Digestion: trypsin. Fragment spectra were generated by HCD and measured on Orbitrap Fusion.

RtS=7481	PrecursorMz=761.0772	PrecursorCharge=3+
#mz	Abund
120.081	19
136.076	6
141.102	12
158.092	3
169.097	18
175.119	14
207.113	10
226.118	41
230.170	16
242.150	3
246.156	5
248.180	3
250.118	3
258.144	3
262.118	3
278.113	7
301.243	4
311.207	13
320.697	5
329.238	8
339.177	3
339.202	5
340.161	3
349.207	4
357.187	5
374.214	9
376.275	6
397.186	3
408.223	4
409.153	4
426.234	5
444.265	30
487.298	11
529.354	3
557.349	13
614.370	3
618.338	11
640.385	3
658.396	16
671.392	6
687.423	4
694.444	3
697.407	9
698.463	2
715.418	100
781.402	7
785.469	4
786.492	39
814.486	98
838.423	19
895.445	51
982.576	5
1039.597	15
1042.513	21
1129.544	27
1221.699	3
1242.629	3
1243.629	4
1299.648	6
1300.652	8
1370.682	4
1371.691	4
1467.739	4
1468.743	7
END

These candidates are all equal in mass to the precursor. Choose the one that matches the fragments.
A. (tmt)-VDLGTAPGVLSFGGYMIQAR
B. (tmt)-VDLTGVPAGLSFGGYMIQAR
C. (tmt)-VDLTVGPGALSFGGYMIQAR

Chosen: B ((tmt)-VDLTGVPAGLSFGGYMIQAR). The b and y ions that match come to 17 for A, 22 for B and 19 for C.

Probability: 99%
Peak identities: [(715.418, "b5"), (814.486, "b6"), (895.445, "y8"), (226.118, "int PAG"), (786.492, "a6"), (444.265, "b2"), (1129.544, "y10"), (1042.513, "y9"), (120.081, "F immonium"), (838.423, "y7"), (169.097, "int PA"), (658.396, "b4"), (230.170, "tag ion"), (1039.597, "b9"), (175.119, "y1"), (557.349, "b3"), (141.102, "int PA-28"), (487.298, "y4"), (618.338, "y5"), (374.214, "y3"), (697.407, "b5-18"), (1300.652, "y12 13C"), (329.238, "b1"), (278.113, "int GGY"), (781.402, "y6"), (1299.648, "y12"), (136.076, "Y immonium"), (246.156, "y2"), (982.576, "b8"), (426.234, "int PAGLS"), (357.187, "y3-17"), (339.202, "int PAGL"), (301.243, "a1"), (409.153, "int GGYM"), (687.423, "a5"), (1243.629, "y11 13C"), (1371.691, "y13 13C"), (1467.739, "y14"), (1370.682, "y13"), (258.144, "int TGV"), (1221.699, "b11-18"), (242.150, "int IQ"), (1242.629, "y11"), (529.354, "a3"), (158.092, "y1-17"), (262.118, "int FGG"), (640.385, "b4-18")]